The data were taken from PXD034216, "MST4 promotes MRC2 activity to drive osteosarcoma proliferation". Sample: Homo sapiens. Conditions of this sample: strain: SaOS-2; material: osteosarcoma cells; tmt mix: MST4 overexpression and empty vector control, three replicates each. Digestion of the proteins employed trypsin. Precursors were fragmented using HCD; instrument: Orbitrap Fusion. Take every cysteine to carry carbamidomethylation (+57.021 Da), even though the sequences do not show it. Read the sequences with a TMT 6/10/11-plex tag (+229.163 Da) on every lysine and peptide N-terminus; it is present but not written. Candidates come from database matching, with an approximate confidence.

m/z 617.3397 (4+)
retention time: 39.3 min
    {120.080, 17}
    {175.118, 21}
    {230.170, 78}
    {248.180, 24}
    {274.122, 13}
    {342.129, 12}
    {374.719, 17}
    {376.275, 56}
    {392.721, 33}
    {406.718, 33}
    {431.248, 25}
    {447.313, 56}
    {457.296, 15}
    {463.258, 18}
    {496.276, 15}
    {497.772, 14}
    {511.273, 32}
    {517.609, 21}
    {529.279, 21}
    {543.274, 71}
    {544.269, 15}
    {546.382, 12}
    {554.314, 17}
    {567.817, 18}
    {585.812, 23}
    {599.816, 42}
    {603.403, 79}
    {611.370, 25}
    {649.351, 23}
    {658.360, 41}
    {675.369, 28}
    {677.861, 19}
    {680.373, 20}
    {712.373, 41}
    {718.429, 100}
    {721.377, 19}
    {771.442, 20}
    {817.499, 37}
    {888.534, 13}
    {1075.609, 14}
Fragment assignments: 718.429 [y5]; 603.403 [y4]; 230.170 [cleaved tag]; 543.274 [b7^2]; 376.275 [y1]; 447.313 [y2]; 599.816 [b8^2]; 712.373 [b11-H2O^2]; 817.499 [y6]; 406.718 [b5^2]; 675.369 [b4]; 611.370 [b4-CH4SO]; 649.351 [b9^2]; 721.377 [b11^2]; 677.861 [b10^2]; 463.258 [b6^2]; 457.296 [b2]; 274.122 [int. LC]; 888.534 [y7]; 546.382 [y3]
ID: INM(+15.99)AHLCIVGSHAVN(+0.98)GVAK, probability 99%
Monoisotopic mass: 2465.3289 Da
Mass error: +0.3 ppm
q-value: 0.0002
From protein: Glycogen phosphorylase, liver form (PYGL, P06737)
Organism: Homo sapiens
Neutral mass: 2465.330 Da
Residues whose order the peaks leave open: I1-N2, M3-A4